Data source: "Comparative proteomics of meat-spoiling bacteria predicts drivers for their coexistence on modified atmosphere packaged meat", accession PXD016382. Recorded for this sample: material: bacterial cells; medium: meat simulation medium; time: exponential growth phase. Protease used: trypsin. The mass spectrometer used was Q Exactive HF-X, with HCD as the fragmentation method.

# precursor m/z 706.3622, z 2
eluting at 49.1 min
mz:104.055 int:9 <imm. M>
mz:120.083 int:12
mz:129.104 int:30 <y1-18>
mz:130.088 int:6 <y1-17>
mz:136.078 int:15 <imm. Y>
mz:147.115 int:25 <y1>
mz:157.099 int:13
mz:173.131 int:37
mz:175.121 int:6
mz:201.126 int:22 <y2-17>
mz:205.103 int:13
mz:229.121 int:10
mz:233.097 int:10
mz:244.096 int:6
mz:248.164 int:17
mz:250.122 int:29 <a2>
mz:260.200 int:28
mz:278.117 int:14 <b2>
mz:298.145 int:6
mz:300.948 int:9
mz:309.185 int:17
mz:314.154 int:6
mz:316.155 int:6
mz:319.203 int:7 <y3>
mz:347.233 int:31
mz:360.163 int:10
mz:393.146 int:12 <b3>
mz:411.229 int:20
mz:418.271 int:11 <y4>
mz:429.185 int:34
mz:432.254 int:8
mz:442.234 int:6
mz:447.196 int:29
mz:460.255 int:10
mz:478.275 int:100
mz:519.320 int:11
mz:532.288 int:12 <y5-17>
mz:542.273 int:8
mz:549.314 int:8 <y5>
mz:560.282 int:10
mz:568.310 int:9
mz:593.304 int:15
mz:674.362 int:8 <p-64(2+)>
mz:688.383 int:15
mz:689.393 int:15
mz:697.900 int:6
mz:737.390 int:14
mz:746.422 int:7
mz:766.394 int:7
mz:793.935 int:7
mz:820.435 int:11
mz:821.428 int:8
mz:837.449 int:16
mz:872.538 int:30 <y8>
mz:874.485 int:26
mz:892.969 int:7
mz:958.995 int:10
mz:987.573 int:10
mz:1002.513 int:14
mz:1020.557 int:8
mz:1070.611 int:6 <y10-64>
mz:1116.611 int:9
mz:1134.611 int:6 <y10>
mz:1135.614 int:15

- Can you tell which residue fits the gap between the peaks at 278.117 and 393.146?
  Observed difference: 115.029. Matching residue: aspartate (D). Residue mass: 115.027.

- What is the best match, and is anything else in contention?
  NYDM(+15.99)PIIMVTAK [near certain]
Probably mixed in: LSDQSIDELEIGASNRLEK [z=3] - b3 (316.155); y6 (746.422); y8 (874.485); y9 (987.573); y10 (1116.611)